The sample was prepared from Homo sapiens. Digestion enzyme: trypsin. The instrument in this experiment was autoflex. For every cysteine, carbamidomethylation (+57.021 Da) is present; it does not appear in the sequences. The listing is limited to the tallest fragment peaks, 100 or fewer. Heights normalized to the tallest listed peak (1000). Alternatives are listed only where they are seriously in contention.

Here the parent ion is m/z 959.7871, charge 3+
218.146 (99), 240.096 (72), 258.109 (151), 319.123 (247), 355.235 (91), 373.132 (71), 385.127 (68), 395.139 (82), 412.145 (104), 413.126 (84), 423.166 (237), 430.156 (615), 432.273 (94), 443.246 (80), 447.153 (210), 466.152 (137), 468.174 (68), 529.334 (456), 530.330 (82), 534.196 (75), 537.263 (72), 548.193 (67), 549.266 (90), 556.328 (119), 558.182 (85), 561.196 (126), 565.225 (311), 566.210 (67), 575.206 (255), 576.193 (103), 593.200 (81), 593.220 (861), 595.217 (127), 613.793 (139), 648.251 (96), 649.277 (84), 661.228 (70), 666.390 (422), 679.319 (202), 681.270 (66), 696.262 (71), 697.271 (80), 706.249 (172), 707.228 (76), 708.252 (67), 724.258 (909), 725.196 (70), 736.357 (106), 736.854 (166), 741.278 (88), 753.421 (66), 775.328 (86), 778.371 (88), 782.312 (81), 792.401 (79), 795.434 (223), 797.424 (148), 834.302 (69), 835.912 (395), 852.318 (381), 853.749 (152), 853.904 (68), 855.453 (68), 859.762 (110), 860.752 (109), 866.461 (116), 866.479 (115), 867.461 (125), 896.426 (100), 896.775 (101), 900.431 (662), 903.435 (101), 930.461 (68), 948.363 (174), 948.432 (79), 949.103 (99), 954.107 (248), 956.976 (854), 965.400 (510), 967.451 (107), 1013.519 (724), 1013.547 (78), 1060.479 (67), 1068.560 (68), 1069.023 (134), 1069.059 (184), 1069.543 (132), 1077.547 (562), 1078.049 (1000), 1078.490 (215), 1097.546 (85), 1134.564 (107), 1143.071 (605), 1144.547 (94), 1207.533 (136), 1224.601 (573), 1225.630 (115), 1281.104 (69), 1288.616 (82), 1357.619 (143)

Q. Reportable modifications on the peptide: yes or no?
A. No.

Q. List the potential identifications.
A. GDEQYMQLLESILMECAAEHPTIAK
Confidence: 99%
Lower-ranked matches: none in contention

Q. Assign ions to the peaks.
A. 218.146 = y2; 529.334 = y5; 666.390 = y6; 795.434 = y7; 866.479 = y8; 1097.546 = y10; 549.266 = y10^2+; 613.793 = y11^2+; 1357.619 = y12; 679.319 = y12^2+; 792.401 = y14^2+; 835.912 = y15^2+; 900.431 = y16^2+; 956.976 = y17^2+; 1013.519 = y18^2+; 1077.547 = y19^2+; 1143.071 = y20^2+; 1224.601 = y21^2+; 1288.616 = y22^2+; 430.156 = b4; 593.220 = b5; 724.258 = b6; 852.318 = b7; 965.400 = b8; 1078.490 = b9; 1207.533 = b10; 1069.023 = y19-NH3^2+; 1134.564 = y20-NH3^2+; 412.145 = b4-H2O; 413.126 = b4-NH3; 575.206 = b5-H2O; 576.193 = b5-NH3; 706.249 = b6-H2O; 707.228 = b6-NH3; 834.302 = b7-H2O; 948.363 = b8-NH3; 1060.479 = b9-H2O; 565.225 = a5; 696.262 = a6; 954.107 = parent-NH3^3+; 240.096 = int. EQ-H2O; 258.109 = int. EQ; 355.235 = int. QLL; 373.132 = int. DEQ; 423.166 = int. QYM; 443.246 = int. LLES; 1078.049 = y19^2+ isotope

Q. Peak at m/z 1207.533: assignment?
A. The ion observed at m/z 1207.533 is b10. It represents the first 10 residues (GDEQYMQLLE), charge 1+.

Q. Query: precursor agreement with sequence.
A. From the calculated m/z, 959.7871, an error of 0.0 ppm follows.